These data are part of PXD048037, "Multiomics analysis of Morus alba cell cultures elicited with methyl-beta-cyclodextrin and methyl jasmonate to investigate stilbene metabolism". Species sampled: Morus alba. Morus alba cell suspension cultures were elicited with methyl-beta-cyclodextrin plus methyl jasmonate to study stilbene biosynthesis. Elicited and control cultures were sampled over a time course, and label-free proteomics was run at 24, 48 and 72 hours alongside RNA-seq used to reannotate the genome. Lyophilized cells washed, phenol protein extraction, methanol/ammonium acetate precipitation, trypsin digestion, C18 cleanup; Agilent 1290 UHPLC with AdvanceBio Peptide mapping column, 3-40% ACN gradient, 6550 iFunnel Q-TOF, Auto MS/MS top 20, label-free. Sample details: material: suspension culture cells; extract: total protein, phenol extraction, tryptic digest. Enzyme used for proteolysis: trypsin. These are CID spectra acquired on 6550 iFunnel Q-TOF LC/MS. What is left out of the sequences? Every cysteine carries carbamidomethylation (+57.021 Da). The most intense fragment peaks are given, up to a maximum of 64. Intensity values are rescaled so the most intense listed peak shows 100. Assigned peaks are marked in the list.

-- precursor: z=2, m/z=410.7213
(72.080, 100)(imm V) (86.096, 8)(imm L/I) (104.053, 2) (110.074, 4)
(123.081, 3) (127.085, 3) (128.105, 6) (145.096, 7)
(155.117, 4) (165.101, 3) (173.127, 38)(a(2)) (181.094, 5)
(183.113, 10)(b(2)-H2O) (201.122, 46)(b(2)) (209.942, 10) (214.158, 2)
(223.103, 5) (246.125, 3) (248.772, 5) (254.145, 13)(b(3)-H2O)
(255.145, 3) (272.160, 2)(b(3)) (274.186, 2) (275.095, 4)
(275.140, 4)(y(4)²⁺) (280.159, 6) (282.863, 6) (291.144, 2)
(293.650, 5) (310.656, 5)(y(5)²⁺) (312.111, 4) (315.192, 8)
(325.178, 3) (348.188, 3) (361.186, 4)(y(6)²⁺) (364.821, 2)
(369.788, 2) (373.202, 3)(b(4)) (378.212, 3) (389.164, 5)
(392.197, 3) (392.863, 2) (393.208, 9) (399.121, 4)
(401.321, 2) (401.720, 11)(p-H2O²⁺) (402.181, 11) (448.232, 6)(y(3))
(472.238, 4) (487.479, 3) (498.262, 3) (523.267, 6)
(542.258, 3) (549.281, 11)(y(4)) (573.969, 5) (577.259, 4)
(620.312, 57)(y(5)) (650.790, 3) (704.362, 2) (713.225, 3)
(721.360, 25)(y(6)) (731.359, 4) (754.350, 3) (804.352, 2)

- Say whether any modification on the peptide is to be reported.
  No, none to report.

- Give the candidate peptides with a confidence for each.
  1) VTATCIR	0.85